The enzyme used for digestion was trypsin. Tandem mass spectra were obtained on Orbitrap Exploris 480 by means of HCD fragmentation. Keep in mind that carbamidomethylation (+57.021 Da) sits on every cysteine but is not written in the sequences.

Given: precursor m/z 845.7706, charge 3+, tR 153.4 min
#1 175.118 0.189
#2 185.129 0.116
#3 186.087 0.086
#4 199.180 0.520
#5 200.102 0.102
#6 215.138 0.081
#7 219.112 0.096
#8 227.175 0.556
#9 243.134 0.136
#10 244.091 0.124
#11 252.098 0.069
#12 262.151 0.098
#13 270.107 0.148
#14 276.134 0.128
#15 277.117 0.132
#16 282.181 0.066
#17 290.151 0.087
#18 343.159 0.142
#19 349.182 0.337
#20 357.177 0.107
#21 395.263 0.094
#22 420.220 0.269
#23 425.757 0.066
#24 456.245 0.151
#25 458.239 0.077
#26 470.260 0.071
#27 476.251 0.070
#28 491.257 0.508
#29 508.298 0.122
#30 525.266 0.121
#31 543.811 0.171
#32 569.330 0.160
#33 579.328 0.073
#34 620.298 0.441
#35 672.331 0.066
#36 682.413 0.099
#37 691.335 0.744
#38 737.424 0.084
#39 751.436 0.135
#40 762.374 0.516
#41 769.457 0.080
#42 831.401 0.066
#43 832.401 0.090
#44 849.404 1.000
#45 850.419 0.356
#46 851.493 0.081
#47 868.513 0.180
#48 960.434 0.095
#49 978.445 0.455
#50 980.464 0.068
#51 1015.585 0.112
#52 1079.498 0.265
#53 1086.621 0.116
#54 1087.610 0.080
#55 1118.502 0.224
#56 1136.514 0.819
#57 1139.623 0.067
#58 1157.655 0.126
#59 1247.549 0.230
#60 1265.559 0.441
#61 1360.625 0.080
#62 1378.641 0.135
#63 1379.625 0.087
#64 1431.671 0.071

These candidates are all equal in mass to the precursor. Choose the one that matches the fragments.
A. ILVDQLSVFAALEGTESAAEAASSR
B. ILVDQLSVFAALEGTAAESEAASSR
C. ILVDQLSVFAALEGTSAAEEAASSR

ILVDQLSVFAALEGTESAAEAASSR, candidate A. Counting the matched b and y ions gives 21 for A, 19 for B and 19 for C.

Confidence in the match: 99%
Labelled peaks: 849.404 (y9+), 1136.514 (y12+), 691.335 (y7+), 227.175 (b2+), 199.180 (a2+), 762.374 (y8+), 491.257 (y5+), 978.445 (y10+), 1265.559 (y13+), 620.298 (y6+), 349.182 (y3+), 420.220 (y4+), 1079.498 (y11+), 1247.549 (y13-H2O+), 1118.502 (y12-H2O+), 175.118 (y1+), 868.513 (b8+), 569.330 (b5+), 456.245 (int. LVDQ), 343.159 (int. VDQ), 243.134 (int. LE), 1378.641 (y14+), 751.436 (b7-H2O+), 1157.655 (b11+), 244.091 (int. DQ), 185.129 (int. AL), 1086.621 (b10+), 1015.585 (b9+), 357.177 (int. DQL), 682.413 (b6+), 262.151 (y2+), 219.112 (int. FA), 960.434 (y10-H2O+), 290.151 (int. FAA), 215.138 (int. LE-CO), 851.493 (b8-NH3+), 1360.625 (y14-H2O+), 1431.671 (y15-H2O+), 831.401 (y9-H2O+)